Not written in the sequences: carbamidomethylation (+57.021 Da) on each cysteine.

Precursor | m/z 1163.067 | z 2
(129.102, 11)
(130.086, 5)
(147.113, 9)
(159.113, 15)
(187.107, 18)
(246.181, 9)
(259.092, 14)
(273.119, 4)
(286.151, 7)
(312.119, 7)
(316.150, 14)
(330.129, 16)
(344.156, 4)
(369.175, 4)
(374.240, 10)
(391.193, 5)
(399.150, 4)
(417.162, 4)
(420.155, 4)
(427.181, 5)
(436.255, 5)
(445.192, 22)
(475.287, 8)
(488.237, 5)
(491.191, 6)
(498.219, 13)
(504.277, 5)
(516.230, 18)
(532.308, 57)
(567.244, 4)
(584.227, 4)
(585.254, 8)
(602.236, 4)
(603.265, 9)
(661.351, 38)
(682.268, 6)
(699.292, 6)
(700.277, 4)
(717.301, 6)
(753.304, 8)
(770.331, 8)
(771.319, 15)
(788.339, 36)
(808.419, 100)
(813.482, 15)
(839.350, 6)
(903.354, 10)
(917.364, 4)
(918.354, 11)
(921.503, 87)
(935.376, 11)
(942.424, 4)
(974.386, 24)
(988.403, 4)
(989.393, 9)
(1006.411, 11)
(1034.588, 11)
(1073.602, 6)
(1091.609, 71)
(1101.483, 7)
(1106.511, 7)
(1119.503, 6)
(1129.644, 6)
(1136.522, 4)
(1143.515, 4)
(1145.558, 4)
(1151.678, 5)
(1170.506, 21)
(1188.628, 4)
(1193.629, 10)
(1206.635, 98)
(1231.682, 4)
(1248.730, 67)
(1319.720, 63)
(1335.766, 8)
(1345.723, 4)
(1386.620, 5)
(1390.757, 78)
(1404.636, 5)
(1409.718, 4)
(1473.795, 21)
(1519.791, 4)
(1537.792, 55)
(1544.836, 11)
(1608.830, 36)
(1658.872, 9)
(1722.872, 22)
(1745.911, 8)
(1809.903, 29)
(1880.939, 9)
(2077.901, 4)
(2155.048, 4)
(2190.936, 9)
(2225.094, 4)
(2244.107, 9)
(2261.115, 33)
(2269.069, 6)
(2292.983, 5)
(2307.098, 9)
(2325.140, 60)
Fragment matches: 147.113 (y1), 246.181 (y2), 374.240 (y3), 475.287 (y4), 532.308 (y5), 661.351 (y6), 808.419 (y7), 921.503 (y8), 1034.588 (y9), 1091.609 (y10), 1206.635 (y11), 1319.720 (y12), 1390.757 (y13), 1537.792 (y14), 1608.830 (y15), 1722.872 (y16), 1809.903 (y17), 1880.939 (y18), 187.107 (b2), 316.150 (b3), 445.192 (b4), 516.230 (b5), 603.265 (b6), 717.301 (b7), 788.339 (b8), 935.376 (b9), 1006.411 (b10), 1119.503 (b11), 1404.636 (b14), 129.102 (y1-H2O), 130.086 (y1-NH3), 1073.602 (y10-H2O), 1188.628 (y11-H2O), 1473.795 (y14-CH4SO), 1519.791 (y14-H2O), 1544.836 (y15-CH4SO), 1658.872 (y16-CH4SO), 1745.911 (y17-CH4SO), 427.181 (b4-H2O), 498.219 (b5-H2O), 585.254 (b6-H2O), 699.292 (b7-H2O), 700.277 (b7-NH3), 770.331 (b8-H2O), 771.319 (b8-NH3), 917.364 (b9-H2O), 918.354 (b9-NH3), 988.403 (b10-H2O), 989.393 (b10-NH3), 1101.483 (b11-H2O), 1386.620 (b14-H2O), 159.113 (a2), 488.237 (a5), 2325.140 (precursor), 259.092 (int. EE), 273.119 (int. ASN), 312.119 (int. EEA-H2O), 330.129 (int. EEA), 344.156 (int. ASNA), 417.162 (int. EEAS), 420.155 (int. SNAM[+15.9949])
Proposed sequence: SVEEASNAM[+15.9949]ALDGIIFEGTQVK
Certainty: very strong, 99%
Calculated mass: 2324.1206 Da; Explained intensity: 78%; Cleavages seen: 20 of 21; Observed mass: 2324.119 Da

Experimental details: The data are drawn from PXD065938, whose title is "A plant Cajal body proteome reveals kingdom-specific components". Sample: Nicotiana benthamiana. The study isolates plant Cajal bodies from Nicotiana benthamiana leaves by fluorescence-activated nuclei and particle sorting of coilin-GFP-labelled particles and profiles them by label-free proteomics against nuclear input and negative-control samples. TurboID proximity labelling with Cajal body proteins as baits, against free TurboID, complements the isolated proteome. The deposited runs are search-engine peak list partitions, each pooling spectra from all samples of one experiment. Conditions of this sample: material: leaf nuclear fractions and isolated Cajal bodies; extract: fluorescence-activated sorted nuclei and particles, crosslink reversed; method: label-free, Orbitrap Exploris 480, top20 HCD; pooled peak list. Proteolysis: trypsin. Fragment m/z values are singly charged equivalents where a charge could be assigned, and as recorded otherwise.